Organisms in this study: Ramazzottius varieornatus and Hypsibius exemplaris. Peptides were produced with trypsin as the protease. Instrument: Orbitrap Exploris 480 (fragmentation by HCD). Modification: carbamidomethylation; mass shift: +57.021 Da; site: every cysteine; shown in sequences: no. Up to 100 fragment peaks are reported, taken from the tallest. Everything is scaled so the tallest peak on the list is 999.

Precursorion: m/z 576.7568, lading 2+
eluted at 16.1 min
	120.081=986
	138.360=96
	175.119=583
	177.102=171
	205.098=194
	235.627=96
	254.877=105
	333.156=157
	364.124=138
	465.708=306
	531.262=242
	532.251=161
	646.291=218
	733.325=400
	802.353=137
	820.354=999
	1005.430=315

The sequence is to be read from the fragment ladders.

The precursor ion at m/z 576.7568 carries charge 2+, so its neutral mass is 1151.499 Da.

Take water plus a proton (19.018) as the start and read the y series from the C-terminus:
y1 175.119: +156.101 = R
y ion 531.262: +356.143 = a gap, left open
y ion 646.291: +115.029 = D
y ion 733.325: +87.034 = S
y ion 820.354: +87.029 = S
y ion 1005.430: +185.076 = a mass that would fit A + N, or G + Q
End of the y ladder to MH+: 147.08 = F

Series: b; read from: N-terminus; start: a proton (1.007):
b2 205.098: +204.091 = a mass that would fit F + G
b3 333.156: +128.058 = Q

Joining the ladders at b 205.098 and y 1005.430: 57.01 = G

These singly charged ions give only part of the sequence: FGQSSD<356.143>R.

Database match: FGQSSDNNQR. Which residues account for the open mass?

NNQ weighs 356.144, for the gap of 356.143.
The peptide's calculated mass is 1151.496 Da.

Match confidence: high
Labelled peaks: y7 = 820.354, immonium F = 120.081, y1 = 175.119, y6 = 733.325, y9 = 1005.430, y8-H2O++ = 465.708, y4 = 531.262, y5 = 646.291, b2 = 205.098, a2 = 177.102, b3 = 333.156, y7-H2O = 802.353